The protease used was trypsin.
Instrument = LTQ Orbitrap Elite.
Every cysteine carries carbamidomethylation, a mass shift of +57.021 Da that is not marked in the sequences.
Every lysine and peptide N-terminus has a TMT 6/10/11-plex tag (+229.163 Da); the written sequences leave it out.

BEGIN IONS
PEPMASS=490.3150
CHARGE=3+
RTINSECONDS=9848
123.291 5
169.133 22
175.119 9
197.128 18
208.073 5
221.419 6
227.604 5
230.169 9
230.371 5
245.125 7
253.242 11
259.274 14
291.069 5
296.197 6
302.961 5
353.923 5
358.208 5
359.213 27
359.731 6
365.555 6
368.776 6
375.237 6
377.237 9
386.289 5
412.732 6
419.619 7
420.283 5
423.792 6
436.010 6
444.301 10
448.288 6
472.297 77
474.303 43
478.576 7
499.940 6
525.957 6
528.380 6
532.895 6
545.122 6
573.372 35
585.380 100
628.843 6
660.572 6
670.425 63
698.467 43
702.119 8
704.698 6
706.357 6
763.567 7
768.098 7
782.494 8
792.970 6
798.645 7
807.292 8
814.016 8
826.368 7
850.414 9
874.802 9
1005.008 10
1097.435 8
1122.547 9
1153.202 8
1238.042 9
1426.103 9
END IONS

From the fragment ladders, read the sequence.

Precursor m/z 490.3150, charge 3+, neutral mass 1467.923 Da.

Stepping through the y ions from the C-terminus, beginning from water plus a proton (19.018):
y1 175.119: +156.101 = R
y3 375.237: +200.118 = maybe L/I + S, or T + V; order not shown
y4 474.303: +99.066 = V
y5 573.372: +99.069 = V
y6 670.425: +97.053 = P
Mass difference, last y ion to MH+: 798.51 = a gap (residues unknown)

b ladder, starting at 1.007 for a proton, read from the N-terminus:
b1 359.213: +358.206 = E with the terminal +229.16
b2 472.297: +113.084 = L/I
b3 585.380: +113.083 = L/I
b4 698.467: +113.087 = L/I

The complement of y 670.425 lies 101.05 from b 698.467: T

That gives ELLLTPVV(200.118 Da)R; these steps do not settle the rest. I and L are not distinguished.

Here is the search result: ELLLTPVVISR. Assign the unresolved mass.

IS accounts for the 200.118 gap (calc. 200.116).
Whole peptide: calculated 1467.923 Da, measured 1467.923.

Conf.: high, 99%
Peak assignments:
m/z 169.133: internal PV-CO
m/z 175.119: y1+
m/z 197.128: internal PV
m/z 230.169: intact tag
m/z 245.125: y2-NH3+
m/z 296.197: internal PVV
m/z 358.208: y3-NH3+
m/z 359.213: b1+
m/z 375.237: y3+
m/z 377.237: y7-H2O++
m/z 444.301: a2+
m/z 472.297: b2+
m/z 474.303: y4+
m/z 573.372: y5+
m/z 585.380: b3+
m/z 670.425: y6+
m/z 698.467: b4+